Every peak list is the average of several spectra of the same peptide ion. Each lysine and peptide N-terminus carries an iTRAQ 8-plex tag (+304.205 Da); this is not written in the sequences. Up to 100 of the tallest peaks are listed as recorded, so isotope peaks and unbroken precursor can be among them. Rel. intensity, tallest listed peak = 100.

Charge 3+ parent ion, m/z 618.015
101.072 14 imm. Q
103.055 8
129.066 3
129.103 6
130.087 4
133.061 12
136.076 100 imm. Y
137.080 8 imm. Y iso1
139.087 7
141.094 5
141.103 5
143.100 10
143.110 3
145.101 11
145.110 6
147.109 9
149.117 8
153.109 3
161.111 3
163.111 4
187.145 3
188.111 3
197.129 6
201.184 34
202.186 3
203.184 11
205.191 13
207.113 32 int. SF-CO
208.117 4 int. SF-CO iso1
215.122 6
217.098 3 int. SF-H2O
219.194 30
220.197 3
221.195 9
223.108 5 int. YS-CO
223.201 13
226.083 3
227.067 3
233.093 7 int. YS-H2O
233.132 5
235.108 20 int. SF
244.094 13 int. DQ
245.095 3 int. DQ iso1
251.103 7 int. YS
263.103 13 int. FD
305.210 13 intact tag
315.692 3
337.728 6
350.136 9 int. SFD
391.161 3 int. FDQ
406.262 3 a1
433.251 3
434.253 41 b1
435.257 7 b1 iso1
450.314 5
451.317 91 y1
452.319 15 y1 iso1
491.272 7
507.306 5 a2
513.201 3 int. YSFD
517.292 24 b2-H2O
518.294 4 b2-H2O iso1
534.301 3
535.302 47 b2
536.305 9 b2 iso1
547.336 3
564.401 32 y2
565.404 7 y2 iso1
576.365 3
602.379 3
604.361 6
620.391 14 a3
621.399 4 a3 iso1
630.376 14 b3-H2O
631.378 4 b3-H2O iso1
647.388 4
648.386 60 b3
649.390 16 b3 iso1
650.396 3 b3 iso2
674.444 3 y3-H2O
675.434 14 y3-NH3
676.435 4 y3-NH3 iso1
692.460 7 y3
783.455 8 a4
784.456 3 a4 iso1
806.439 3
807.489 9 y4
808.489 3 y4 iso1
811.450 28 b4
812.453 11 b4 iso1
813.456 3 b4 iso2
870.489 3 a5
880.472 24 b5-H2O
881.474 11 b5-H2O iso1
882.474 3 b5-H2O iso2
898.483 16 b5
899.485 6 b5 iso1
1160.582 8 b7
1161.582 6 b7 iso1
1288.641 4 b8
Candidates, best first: {"ETLYSFDQLK": 0.99}
Modifications: only the fixed ones | Elemental formula: C71[13C]14H134N18[15N]2O25 | Matched intensity: 73% | Protein's organism: Escherichia coli | Order not fixed by the main ion series: none

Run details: organism=Escherichia coli. Fragmented by HCD.